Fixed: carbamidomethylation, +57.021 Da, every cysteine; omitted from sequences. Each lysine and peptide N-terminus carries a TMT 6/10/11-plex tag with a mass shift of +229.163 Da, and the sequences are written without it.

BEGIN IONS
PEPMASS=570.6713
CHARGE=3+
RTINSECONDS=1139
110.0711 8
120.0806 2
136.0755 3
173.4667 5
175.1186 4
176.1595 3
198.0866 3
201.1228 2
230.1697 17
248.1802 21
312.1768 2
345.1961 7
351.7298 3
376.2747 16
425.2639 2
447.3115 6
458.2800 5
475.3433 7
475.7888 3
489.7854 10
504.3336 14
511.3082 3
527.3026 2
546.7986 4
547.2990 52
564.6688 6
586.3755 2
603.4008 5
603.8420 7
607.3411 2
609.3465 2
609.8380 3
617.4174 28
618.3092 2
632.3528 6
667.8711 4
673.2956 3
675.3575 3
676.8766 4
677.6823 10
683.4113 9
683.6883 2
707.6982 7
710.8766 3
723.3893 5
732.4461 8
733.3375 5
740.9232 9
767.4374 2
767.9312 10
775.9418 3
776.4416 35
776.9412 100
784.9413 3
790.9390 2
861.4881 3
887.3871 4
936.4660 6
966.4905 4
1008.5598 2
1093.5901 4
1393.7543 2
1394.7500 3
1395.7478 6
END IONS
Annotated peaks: 547.30 is b_5++, 617.42 is y_4, 230.17 is whole tag, 376.27 is y_1, 504.33 is y_3, 489.79 is b_4++, 683.41 is y_8++, 732.45 is y_5, 345.20 is b_1, 603.84 is b_6++, 632.35 is b_7++, 564.67 is p-H2O+++, 447.31 is y_2, 1093.59 is b_5, 667.87 is b_8++, 861.49 is y_6, 351.73 is b_2++, 425.26 is b_3++, 120.08 is immonium F, 1008.56 is y_7
Interpretation: DKFEN(+0.98)LGAK (99%)
Monoisotopic mass: 1708.9968 Da; Precursor mass error: -2.8 ppm; Explained intensity: 39%; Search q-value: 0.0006

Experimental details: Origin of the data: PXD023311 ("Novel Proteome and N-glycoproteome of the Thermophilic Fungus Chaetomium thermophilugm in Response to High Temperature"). Species of origin: Thermochaetoides thermophila. Sample conditions: strain: CGMCC 3.17990; material: mycelium; medium: CCM medium; time: 3 days growth; temperature: 30, 50 and 55 °C mixed in one TMT set; fraction: 16. Cleavage enzyme: trypsin. Spectra were recorded on Q Exactive Plus using HCD fragmentation.